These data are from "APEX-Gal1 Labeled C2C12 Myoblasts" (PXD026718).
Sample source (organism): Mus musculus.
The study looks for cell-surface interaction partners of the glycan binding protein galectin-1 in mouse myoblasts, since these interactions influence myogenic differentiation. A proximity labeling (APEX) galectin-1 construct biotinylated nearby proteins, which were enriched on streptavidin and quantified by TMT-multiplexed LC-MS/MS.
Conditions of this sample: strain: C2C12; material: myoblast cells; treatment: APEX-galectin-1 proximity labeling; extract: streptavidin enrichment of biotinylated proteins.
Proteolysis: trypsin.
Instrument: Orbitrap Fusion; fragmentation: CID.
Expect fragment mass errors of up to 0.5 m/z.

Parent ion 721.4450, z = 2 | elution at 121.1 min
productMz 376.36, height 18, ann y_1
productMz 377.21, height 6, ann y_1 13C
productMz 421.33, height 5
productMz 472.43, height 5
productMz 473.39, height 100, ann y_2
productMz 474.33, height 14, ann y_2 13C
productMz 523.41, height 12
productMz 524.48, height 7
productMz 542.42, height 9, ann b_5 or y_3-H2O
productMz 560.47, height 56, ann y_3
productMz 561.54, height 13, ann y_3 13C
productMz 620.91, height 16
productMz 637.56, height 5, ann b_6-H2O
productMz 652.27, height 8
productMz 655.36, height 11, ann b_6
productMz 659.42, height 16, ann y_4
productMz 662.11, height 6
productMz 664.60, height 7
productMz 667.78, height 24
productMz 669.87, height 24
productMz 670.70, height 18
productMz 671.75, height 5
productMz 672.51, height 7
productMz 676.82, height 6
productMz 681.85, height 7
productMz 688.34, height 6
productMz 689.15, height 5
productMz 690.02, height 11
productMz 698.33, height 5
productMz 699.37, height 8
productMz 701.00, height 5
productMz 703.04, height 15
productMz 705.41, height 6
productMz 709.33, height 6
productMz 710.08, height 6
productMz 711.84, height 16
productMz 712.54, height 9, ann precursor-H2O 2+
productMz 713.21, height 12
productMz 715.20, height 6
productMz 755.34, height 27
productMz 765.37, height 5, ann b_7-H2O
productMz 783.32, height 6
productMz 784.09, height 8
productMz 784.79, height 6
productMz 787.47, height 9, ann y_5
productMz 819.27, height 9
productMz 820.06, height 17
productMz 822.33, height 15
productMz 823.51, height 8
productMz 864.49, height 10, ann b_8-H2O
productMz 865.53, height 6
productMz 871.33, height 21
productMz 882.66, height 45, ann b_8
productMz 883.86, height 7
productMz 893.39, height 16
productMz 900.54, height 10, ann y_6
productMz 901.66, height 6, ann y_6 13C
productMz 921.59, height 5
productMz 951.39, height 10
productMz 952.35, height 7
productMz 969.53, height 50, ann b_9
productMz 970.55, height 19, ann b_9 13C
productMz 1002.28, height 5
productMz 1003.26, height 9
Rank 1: SVELIIQVSPK[+229.1629] [0.99]
Mods: a TMT 6/10/11-plex tag on K11
Theoretical neutral mass: 1440.8755 Da
Mass error: -0.0 ppm
Backbone bonds with an ion: 6 of 10
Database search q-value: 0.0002
Protein's organism: Mus musculus
Order not shown by the fragments: S1-I5